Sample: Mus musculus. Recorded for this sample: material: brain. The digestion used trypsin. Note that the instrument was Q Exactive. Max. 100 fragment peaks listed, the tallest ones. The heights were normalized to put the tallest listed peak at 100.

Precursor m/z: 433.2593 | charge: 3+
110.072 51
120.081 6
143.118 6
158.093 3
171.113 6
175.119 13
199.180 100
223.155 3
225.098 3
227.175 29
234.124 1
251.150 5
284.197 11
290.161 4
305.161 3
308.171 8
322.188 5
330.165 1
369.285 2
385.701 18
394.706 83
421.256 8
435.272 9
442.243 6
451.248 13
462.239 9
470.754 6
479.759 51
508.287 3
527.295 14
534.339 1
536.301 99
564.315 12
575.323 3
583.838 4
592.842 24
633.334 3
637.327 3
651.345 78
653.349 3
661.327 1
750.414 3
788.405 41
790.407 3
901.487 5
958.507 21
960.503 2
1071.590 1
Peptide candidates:
- LLLGLHSELFR	99%
Modifications: none; Chemical formula: C61H100N16O15; Calculated monoisotopic mass: 1296.7554 Da; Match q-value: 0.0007; Taxon: Mus musculus
What each peak is: 110.072 [immonium H] | 120.081 [immonium F] | 143.118 [LG-CO internal] | 158.093 [y1-NH3] | 171.113 [LG internal] | 175.119 [y1] | 199.180 [a2] | 223.155 [LH-CO internal] | 225.098 [HS internal] | 227.175 [b2] | 251.150 [LH internal] | 284.197 [LLG internal] | 305.161 [y2-NH3] | 308.171 [GLH internal] | 322.188 [y2] | 330.165 [SEL internal] | 385.701 [y6-H2O++] | 394.706 [y6++] | 421.256 [LGLH internal] | 435.272 [y3] | 442.243 [y7-H2O++] | 451.248 [y7++] | 470.754 [y8-H2O++] | 479.759 [y8++] | 527.295 [y9-H2O++] | 536.301 [y9++] | 564.315 [y4] | 583.838 [y10-H2O++] | 592.842 [y10++] | 633.334 [y5-H2O] | 651.345 [y5] | 788.405 [y6] | 901.487 [y7] | 958.507 [y8] | 1071.590 [y9]